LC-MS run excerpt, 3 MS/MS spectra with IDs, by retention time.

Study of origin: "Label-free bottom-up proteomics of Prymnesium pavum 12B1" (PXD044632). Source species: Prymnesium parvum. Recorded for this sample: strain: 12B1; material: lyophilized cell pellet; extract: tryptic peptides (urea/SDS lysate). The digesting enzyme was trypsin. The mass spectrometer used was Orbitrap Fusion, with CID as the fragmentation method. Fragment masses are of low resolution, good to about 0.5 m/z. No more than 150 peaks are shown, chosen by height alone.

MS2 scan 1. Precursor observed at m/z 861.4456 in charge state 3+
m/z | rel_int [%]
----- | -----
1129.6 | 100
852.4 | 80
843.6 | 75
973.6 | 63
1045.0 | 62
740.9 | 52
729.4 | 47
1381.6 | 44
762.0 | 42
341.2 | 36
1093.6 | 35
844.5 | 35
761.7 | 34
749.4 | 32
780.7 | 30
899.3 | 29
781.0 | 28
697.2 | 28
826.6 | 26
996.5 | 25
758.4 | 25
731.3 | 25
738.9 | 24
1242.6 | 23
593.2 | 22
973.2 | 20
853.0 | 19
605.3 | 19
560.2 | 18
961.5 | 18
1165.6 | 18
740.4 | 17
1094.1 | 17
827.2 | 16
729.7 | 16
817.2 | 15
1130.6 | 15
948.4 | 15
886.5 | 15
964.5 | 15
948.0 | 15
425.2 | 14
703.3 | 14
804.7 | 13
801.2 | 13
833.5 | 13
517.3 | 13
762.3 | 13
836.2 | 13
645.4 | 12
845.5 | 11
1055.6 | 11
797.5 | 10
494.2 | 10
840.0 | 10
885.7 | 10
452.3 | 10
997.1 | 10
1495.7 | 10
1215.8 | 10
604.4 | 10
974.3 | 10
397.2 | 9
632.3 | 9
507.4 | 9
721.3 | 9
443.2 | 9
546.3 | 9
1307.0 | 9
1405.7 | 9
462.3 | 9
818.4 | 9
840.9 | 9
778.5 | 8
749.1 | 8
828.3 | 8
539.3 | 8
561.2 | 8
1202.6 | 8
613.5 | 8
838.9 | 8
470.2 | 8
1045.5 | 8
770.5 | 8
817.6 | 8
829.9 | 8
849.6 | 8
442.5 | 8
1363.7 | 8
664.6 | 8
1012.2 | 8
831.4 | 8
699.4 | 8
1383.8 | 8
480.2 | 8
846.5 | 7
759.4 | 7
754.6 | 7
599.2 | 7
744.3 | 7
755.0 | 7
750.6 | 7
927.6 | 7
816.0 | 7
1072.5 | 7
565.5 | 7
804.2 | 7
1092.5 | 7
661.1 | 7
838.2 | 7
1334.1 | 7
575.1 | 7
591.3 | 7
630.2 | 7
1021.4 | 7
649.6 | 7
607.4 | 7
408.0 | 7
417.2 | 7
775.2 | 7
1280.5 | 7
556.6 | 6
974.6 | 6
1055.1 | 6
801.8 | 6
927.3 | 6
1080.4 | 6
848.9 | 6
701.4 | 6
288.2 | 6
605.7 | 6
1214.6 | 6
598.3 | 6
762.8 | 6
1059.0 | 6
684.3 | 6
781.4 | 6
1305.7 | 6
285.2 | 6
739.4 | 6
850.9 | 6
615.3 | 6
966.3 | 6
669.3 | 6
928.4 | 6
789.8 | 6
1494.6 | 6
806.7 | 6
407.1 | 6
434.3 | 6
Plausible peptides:
* LEGPPPPPPPPPAEAPRPLDGADAAR | fairly confident
What each peak is: y6 (560.2) | y18²⁺ (899.3) | y19²⁺ (948.4) | y20²⁺ (996.5) | y21²⁺ (1045.0) | y22²⁺ (1093.6) | y22³⁺ (729.4) | y23³⁺ (762.0) | y24³⁺ (781.0) | b4 (397.2) | b5 (494.2) | b6 (591.3) | b17²⁺ (849.6) | b20²⁺ (1012.2) | b10-H2O (961.5) | y6+i (561.2)

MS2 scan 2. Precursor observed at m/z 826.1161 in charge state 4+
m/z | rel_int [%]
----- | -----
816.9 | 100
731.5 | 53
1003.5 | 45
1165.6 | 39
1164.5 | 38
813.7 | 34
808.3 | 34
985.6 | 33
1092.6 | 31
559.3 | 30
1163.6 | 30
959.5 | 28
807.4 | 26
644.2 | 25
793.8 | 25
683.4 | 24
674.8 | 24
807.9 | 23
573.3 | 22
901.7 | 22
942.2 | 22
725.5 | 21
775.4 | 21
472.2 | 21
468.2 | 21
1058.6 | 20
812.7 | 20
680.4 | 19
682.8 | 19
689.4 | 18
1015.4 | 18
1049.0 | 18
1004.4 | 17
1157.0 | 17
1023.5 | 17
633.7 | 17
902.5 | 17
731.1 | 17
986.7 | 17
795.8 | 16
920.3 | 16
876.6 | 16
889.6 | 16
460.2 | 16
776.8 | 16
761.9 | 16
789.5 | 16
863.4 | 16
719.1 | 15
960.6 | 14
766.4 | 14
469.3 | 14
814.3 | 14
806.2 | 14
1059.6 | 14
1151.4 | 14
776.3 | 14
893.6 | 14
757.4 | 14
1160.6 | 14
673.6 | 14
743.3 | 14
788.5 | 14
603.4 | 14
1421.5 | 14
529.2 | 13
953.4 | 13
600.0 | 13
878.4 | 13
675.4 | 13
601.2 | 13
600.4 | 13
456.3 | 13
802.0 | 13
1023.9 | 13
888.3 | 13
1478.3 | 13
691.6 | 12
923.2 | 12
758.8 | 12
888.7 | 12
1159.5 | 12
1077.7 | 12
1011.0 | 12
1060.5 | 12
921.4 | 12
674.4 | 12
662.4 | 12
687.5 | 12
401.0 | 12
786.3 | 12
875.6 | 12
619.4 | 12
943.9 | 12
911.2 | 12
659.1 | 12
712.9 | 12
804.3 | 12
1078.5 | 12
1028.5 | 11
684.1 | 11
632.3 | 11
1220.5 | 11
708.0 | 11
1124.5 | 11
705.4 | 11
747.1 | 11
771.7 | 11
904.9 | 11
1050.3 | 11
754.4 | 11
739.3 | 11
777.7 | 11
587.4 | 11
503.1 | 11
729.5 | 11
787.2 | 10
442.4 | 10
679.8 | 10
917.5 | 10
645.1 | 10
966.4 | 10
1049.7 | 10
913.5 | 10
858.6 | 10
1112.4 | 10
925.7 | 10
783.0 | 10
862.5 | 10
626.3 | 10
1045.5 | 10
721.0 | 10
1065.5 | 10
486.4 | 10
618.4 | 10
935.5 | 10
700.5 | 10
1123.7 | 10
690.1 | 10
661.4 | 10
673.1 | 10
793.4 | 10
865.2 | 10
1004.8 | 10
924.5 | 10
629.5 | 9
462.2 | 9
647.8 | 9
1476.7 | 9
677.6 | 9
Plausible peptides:
* EAEGC(cam)DC(cam)LQGFNMTHSLGGGTGSGM(ox)GTLLISK | fairly confident
What each peak is: y4 (460.2) | y5 (573.3) | y7 (731.5) | y8 (878.4) | y9 or b8 (935.5)

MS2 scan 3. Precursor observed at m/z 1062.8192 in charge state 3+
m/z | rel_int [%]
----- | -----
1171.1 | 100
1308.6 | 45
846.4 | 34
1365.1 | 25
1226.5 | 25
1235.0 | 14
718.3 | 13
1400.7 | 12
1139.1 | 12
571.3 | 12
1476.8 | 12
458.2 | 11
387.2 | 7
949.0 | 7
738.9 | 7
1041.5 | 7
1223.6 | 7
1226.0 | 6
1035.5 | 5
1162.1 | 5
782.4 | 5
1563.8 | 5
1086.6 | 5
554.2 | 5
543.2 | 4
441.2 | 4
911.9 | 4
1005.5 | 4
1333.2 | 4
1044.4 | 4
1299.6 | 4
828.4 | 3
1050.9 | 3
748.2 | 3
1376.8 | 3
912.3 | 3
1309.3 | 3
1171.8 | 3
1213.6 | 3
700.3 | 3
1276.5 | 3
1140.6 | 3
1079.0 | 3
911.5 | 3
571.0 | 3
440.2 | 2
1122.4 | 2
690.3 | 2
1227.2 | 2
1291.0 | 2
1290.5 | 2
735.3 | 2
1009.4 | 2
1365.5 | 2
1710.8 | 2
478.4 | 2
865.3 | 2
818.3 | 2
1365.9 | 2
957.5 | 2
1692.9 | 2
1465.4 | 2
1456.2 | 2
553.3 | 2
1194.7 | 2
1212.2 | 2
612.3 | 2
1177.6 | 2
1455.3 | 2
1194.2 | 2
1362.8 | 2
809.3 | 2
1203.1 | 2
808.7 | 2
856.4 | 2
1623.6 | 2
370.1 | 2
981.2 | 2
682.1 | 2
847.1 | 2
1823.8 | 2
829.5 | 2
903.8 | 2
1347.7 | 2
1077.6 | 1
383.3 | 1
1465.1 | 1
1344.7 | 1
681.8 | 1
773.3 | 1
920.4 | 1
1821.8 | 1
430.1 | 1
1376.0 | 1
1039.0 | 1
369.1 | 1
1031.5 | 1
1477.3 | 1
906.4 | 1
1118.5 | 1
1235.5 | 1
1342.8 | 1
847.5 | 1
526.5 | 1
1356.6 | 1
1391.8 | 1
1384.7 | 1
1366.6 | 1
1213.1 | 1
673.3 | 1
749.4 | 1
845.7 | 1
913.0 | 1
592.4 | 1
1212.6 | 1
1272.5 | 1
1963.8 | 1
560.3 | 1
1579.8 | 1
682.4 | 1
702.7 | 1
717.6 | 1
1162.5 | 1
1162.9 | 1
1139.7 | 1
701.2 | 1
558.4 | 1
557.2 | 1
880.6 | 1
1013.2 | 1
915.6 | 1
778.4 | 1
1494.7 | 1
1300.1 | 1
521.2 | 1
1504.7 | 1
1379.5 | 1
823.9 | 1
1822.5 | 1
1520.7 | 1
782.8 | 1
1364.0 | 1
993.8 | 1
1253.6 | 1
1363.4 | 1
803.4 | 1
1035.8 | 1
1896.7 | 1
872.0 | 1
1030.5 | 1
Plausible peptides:
* C(cam)PEALFQPSFLGM(ox)ESPGVHETTYNSIMK | confident
What each peak is: y4 (478.4) | y9 (1086.6) | y10 (1223.6) | y13 (1476.8) | y13²⁺ (738.9) | y14 (1563.8) | y14²⁺ (782.4) | y17²⁺ (949.0) | y18²⁺ (1005.5) | y19²⁺ (1079.0) | y21²⁺ (1171.1) | y22²⁺ (1235.0) | y23²⁺ (1308.6) | y24²⁺ (1365.1) | y25²⁺ (1400.7) | b3 (387.2) | b4 (458.2) | b5 (571.3) | b6 (718.3) | b7 (846.4) | b11 (1290.5) | b15 (1710.8) | y16-H2O²⁺ (911.5) | y21-H2O²⁺ (1162.1) | b4-H2O (440.2) | b6-H2O (700.3) | b7-H2O (828.4) | y22-NH3²⁺ or y22-H2O²⁺ (1226.5) | b6-H2O+i (701.2) | b7-H2O+i (829.5)